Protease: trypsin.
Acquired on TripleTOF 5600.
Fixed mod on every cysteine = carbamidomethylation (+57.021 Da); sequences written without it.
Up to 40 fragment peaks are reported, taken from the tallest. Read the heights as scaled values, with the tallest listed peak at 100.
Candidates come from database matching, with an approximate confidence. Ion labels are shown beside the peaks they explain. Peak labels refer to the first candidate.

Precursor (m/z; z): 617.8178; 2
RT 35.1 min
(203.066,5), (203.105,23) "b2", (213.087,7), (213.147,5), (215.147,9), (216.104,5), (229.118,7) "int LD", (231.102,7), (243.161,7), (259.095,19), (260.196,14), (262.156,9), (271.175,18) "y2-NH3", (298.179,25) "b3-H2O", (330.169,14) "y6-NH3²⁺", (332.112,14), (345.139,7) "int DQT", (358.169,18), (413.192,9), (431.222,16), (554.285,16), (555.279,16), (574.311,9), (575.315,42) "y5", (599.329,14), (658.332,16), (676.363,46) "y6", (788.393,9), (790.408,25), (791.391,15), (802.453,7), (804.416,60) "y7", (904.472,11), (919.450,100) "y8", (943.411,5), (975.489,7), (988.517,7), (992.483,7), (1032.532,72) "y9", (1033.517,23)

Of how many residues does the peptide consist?
Residues: 11.

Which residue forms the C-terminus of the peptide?
Arginine (R)

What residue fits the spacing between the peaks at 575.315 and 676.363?
The separation is 101.048, consistent with threonine (T) at residue mass 101.048.

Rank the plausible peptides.
TTLDQTTGELR
Assignment confidence: 99%